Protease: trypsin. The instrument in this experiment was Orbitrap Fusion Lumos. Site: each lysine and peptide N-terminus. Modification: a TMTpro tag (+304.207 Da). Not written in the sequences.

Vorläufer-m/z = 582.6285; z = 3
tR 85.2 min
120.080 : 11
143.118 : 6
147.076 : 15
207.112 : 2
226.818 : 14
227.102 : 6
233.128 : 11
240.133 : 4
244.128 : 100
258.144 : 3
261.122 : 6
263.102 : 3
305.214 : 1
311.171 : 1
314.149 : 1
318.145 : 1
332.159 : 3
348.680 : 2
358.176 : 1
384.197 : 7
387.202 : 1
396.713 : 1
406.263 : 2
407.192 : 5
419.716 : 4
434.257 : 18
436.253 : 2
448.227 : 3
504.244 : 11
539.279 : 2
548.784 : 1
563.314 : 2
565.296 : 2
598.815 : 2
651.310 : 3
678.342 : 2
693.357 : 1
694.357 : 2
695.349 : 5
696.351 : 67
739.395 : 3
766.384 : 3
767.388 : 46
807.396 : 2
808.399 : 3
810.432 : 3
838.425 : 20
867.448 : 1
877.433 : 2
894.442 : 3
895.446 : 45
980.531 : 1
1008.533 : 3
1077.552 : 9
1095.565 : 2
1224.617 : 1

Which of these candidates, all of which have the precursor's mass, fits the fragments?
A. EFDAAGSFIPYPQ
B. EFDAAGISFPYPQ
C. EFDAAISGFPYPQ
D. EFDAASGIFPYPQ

B, that is, EFDAAGISFPYPQ. b and y ions matched: 9 for A, 12 for B, 10 for C and 10 for D.

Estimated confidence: very strong
Matched peaks:
120.080,imm(F)
147.076,y1
227.102,y2-NH3
233.128,internal PY-CO
240.133,internal GIS-H2O
244.128,y2
258.144,internal GIS
261.122,internal PY
263.102,internal FD
305.214,tag ion
314.149,internal SFP-H2O
332.159,internal SFP
358.176,internal PYP
406.263,a1
407.192,y3
434.257,b1
504.244,y4
563.314,b2-H2O
651.310,y5
678.342,b3-H2O
696.351,b3
739.395,a4
767.388,b4
810.432,a5
838.425,b5
867.448,a6
877.433,b6-H2O
895.446,b6
980.531,a7
1008.533,b7
1077.552,b8-H2O
1095.565,b8
1224.617,b9-H2O